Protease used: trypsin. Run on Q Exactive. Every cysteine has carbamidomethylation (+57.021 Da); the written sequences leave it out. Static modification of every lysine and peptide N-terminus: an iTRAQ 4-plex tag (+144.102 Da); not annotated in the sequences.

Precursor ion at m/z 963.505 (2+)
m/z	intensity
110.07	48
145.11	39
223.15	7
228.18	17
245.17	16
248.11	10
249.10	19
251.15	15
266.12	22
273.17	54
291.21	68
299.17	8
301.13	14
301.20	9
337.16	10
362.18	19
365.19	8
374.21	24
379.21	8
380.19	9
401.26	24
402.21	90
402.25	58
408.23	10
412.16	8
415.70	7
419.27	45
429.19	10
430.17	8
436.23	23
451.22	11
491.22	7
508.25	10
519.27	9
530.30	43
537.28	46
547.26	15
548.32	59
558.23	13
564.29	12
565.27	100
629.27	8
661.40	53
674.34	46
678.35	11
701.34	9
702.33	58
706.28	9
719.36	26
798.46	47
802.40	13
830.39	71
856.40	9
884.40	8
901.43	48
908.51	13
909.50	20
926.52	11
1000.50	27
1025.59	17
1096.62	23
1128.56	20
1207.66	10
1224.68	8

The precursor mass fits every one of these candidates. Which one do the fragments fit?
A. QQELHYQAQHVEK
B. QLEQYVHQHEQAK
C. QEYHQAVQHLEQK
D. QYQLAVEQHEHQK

C, i.e. QEYHQAVQHLEQK. Number of matched b and y ions: 2 for A, 2 for B, 18 for C and 5 for D.

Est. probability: 99%
What each peak is:
110.07 H immonium
145.11 whole tag
223.15 internal HL-CO
245.17 a(1)
251.15 internal HL
266.12 internal HQ
273.17 b(1)
291.21 y(1)
299.17 internal QAV
301.13 internal YH
337.16 internal HQA
362.18 internal HLE-H2O
365.19 internal VQH
374.21 a(2)
379.21 internal QHL
380.19 internal HLE
401.26 y(2)-H2O
402.21 b(2)
402.25 y(2)-NH3
412.16 internal EYH-H2O
419.27 y(2)
429.19 internal YHQ
430.17 internal EYH
436.23 internal HQAV
451.22 b(6) 2+
508.25 internal QHLE
530.30 y(3)-H2O
537.28 a(3)
547.26 b(3)-H2O
548.32 y(3)
558.23 internal EYHQ
565.27 b(3)
661.40 y(4)
674.34 a(4)
702.33 b(4)
798.46 y(5)
802.40 a(5)
830.39 b(5)
884.40 b(6)-NH3
901.43 b(6)
908.51 y(6)-H2O
909.50 y(6)-NH3
926.52 y(6)
1000.50 b(7)
1025.59 y(7)
1096.62 y(8)
1128.56 b(8)
1207.66 y(9)-NH3
1224.68 y(9)